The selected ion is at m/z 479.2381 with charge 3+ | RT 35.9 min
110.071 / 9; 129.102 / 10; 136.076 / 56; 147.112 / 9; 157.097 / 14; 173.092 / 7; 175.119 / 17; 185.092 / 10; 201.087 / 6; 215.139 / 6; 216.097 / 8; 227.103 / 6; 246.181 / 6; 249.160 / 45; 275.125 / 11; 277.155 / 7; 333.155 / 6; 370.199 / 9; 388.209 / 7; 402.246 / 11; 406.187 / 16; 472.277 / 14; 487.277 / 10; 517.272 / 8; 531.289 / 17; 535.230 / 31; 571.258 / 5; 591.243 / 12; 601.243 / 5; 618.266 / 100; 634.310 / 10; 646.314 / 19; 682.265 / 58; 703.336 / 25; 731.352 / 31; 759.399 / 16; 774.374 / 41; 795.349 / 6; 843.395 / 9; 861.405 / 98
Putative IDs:
#1 HHIVM(+15.99)AGSDPEVK, probability 0.90
Modifications: oxidation on M5
Molecular formula: C61H98N18O20S
Monoisotopic mass: 1434.6925 Da
Mass error: -0.1 ppm
Cleavages seen: 8 of 12
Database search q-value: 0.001
Protein: Pseudouridine-5'-phosphatase (g.14114, A0A1B6G3U6)
Position in protein: 28-40
Cleavage: one end was not made by the enzyme
Order not shown by the fragments: G7-D9, P10-E11
Fragment assignments: 110.071 [imm(H)]; 129.102 [y1-18]; 147.112 [y1]; 246.181 [y2]; 275.125 [b2]; 370.199 [b3-18]; 388.209 [b3]; 472.277 [y4]; 487.277 [b4]; 634.310 [b5]; 731.352 [y7]

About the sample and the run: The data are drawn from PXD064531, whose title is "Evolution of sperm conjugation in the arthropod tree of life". Experimental condition: organism: Cuerna striata; material: spermatostyles (pooled from several males); extract: SDS-PAGE gel slice, in-gel tryptic digest; fraction: gel slice 4. The protease here was trypsin. Spectra were acquired on Orbitrap Fusion Lumos.